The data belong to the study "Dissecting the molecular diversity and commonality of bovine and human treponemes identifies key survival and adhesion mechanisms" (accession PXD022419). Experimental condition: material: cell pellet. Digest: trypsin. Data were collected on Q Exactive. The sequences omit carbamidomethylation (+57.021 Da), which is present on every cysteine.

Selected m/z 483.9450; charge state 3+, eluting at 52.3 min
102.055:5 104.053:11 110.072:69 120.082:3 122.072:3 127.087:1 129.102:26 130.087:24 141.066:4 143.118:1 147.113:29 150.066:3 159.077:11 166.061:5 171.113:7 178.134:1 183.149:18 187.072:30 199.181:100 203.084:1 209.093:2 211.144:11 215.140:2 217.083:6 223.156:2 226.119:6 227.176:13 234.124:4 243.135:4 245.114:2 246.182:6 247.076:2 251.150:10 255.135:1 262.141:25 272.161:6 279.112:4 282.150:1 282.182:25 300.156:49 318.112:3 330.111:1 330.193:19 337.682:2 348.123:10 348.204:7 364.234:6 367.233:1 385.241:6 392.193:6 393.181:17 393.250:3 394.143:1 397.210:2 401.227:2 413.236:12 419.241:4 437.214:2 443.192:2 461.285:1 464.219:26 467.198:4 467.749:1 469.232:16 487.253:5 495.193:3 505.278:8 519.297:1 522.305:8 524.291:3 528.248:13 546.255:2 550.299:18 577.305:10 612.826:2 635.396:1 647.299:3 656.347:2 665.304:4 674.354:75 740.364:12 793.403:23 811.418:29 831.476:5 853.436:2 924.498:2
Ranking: {"IIGELIHPIAMDK": "99%"}
PTMs: none; Formula: C66H112N16O18S; Theoretical neutral mass: 1448.8061 Da; Precursor error: +4.9 ppm; Explained intensity: 78%; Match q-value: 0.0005; Precursor neutral mass: 1448.813 Da
Peak identities: 102.055 = E immonium | 104.053 = M immonium | 110.072 = H immonium | 129.102 = y_1-H2O | 130.087 = y_1-NH3 | 143.118 = internal IG-CO | 147.113 = y_1 | 159.077 = internal GE-CO | 171.113 = internal IG | 183.149 = internal PI-CO | 187.072 = internal GE | 199.181 = a_2 | 203.084 = internal AM | 211.144 = internal PI | 215.140 = internal EL-CO | 223.156 = internal IH-CO | 227.176 = b_2 | 243.135 = internal EL | 245.114 = y_2-NH3 | 247.076 = internal MD | 251.150 = internal IH | 262.141 = y_2 | 282.182 = internal PIA | 300.156 = internal IGE | 318.112 = internal AMD | 337.682 = y_6 2+ | 348.204 = internal IHP | 364.234 = internal LIH | 393.181 = y_3 | 397.210 = y_7-H2O 2+ | 413.236 = b_4 | 419.241 = internal HPIA | 461.285 = internal LIHP | 464.219 = y_4 | 519.297 = y_9 2+ | 528.248 = internal PIAMD | 577.305 = y_5 | 656.347 = y_6-H2O | 674.354 = y_6 | 793.403 = y_7-H2O | 811.418 = y_7 | 924.498 = y_8